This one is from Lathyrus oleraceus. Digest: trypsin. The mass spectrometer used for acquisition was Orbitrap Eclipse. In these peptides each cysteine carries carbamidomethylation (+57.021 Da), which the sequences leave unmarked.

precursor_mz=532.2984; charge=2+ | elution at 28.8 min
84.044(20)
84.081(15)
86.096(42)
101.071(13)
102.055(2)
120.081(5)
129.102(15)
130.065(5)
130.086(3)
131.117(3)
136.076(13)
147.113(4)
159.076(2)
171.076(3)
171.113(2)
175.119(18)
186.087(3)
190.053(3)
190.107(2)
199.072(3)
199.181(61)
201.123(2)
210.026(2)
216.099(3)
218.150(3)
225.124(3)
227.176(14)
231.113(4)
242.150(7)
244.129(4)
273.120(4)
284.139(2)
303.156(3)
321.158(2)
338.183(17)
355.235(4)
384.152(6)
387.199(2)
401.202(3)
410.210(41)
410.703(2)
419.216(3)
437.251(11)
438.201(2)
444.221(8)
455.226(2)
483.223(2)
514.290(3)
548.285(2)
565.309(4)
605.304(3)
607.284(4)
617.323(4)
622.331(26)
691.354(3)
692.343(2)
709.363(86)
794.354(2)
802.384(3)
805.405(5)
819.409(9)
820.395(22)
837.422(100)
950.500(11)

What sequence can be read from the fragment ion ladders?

The precursor is at m/z 532.2984, its charge is 2+, and its neutral mass is 1062.582 Da.

The y ions, taken from the C-terminus, build up from water plus a proton (19.018):
y1 175.119: +156.101 = R
y2 338.183: +163.064 = Y
y3 437.251: +99.068 = V
y4 565.309: +128.058 = Q
y5 622.331: +57.022 = G
y6 709.363: +87.032 = S
y7 837.422: +128.059 = Q
y8 950.500: +113.078 = L/I
Remaining mass between the last y ion and MH+: 113.09 = L/I

b fragments, read from the N-terminus, starting with one proton (1.007):
b2 227.176: +226.169 = a mass that would fit L/I + L/I
b3 355.235: +128.059 = Q

matched_peptide = LLQSGQVYR; calculated_mass = 1062.582 Da. The ladders do not distinguish L from I.

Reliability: confident, 99%
Fragment matches:
m/z 84.04: immonium Q-NH3
m/z 86.10: immonium L/I
m/z 101.07: immonium Q
m/z 136.08: immonium Y
m/z 175.12: y1
m/z 186.09: GQ internal
m/z 199.18: a2
m/z 216.10: QS internal
m/z 227.18: b2
m/z 242.15: LQ internal
m/z 273.12: QSG internal
m/z 303.16: y5-NH3++
m/z 321.16: y2-NH3
m/z 338.18: y2
m/z 355.24: b3
m/z 410.21: y7-H2O++
m/z 410.70: y7-NH3++
m/z 419.22: y7++
m/z 437.25: y3
m/z 548.29: y4-NH3
m/z 565.31: y4
m/z 605.30: y5-NH3
m/z 622.33: y5
m/z 691.35: y6-H2O
m/z 692.34: y6-NH3
m/z 709.36: y6
m/z 819.41: y7-H2O
m/z 820.40: y7-NH3
m/z 837.42: y7
m/z 950.50: y8